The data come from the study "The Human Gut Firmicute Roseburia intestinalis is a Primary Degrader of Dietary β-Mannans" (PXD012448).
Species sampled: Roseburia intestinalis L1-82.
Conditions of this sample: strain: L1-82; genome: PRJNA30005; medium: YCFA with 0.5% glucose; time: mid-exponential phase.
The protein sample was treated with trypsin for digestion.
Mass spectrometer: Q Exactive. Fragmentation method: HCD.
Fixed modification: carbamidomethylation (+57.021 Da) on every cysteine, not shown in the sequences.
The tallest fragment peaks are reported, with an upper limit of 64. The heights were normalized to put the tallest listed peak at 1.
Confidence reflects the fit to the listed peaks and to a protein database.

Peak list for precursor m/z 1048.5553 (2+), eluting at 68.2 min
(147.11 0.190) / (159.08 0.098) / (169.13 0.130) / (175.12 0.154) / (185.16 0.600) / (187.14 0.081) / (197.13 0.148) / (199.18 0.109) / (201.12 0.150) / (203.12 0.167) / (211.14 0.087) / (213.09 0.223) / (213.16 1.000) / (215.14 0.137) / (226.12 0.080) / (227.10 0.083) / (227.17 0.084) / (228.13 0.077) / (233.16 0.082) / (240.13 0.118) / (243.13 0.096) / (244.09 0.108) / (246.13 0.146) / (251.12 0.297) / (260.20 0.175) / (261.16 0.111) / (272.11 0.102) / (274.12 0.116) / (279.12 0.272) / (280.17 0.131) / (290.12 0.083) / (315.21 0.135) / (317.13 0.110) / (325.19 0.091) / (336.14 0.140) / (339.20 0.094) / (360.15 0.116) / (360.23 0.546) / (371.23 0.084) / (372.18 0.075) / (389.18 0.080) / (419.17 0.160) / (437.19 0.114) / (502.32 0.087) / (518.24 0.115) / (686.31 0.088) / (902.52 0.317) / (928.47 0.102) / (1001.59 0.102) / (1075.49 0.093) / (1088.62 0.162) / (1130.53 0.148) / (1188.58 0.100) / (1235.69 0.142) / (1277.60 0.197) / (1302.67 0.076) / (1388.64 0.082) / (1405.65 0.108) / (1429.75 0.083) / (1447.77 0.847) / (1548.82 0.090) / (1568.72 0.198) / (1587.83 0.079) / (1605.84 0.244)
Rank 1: VIFMGTPDFSVGTLEEIIK
How sure: 0.99
Chemical formula: C97H154N20O29S; Calculated monoisotopic mass: 2095.0911 Da; Precursor mass error: +2.3 ppm; Intensity explained: 67%; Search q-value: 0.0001; Organism: Roseburia intestinalis; Precursor neutral mass: 2095.096 Da; Stretches of unproven order: V1-I2, P7-D8, G12-E15, E16-I17
Peaks accounted for:
y(1) 147.11
int. GT 159.08
a(2) 185.16
int. TL-CO 187.14
int. TL-H2O 197.13
int. II-CO 199.18
int. PD 213.09
b(2) 213.16
int. TL 215.14
int. II 227.17
int. IF-CO 233.16
int. LE 243.13
int. FM-CO 251.12
y(2) 260.20
int. IF 261.16
int. MGT-H2O 272.11
int. FM 279.12
int. MGT 290.12
int. FMG 336.14
int. PDF 360.15
b(3) 360.23
int. VGTL 371.23
int. LEE 372.18
int. FMGT 437.19
y(4) 502.32
y(8) 902.52
y(9) 1001.59
y(10) 1088.62
y(11) 1235.69
y(13)-H2O 1429.75
y(13) 1447.77
y(14) 1548.82
y(15)-H2O 1587.83
y(15) 1605.84